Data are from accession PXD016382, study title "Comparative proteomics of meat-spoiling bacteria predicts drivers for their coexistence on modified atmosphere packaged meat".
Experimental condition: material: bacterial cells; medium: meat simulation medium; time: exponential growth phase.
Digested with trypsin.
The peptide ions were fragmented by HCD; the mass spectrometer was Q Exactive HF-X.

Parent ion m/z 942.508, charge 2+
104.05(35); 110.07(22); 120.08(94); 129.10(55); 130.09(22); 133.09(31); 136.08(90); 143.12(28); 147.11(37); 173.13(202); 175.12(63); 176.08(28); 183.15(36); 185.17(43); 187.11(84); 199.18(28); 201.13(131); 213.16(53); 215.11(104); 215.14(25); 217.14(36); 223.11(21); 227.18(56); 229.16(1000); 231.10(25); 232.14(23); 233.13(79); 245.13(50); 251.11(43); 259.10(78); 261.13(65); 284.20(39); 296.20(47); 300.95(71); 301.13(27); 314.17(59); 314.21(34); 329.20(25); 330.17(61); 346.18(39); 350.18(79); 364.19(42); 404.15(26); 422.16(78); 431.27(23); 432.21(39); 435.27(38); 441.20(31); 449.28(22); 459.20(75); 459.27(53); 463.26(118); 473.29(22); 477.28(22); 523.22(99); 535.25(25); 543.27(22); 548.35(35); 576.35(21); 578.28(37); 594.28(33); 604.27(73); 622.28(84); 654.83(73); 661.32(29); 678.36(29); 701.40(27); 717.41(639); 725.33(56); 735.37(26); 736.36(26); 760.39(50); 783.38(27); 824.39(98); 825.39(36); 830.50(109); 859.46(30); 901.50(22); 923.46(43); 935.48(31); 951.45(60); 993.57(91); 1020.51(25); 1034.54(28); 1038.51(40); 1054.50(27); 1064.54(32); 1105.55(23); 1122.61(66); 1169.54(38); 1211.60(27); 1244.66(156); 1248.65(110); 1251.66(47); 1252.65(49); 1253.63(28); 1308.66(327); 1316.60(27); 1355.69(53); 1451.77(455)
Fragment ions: 175.12 -> y1+; 736.36 -> y6+; 951.45 -> y8+; 1064.54 -> y9+; 1211.60 -> y10+; 1308.66 -> y11+; 654.83 -> y11++; 227.18 -> b2+; 314.21 -> b3+; 477.28 -> b4+; 576.35 -> b5+; 1244.66 -> y11-CH4SO+; 296.20 -> b3-H2O+; 459.27 -> b4-H2O+; 199.18 -> a2+; 449.28 -> a4+; 548.35 -> a5+; 104.05 -> immonium M; 120.08 -> immonium F; 136.08 -> immonium Y
Match: ILSYVPFISQSM[+15.9949]MPVR
Probability correct: 0.55
Close rivals: ILSYVPFISQSMM[+15.9949]PVR (0.45)
The site of the modification is ambiguous.
Measured neutral mass: 1883.001 Da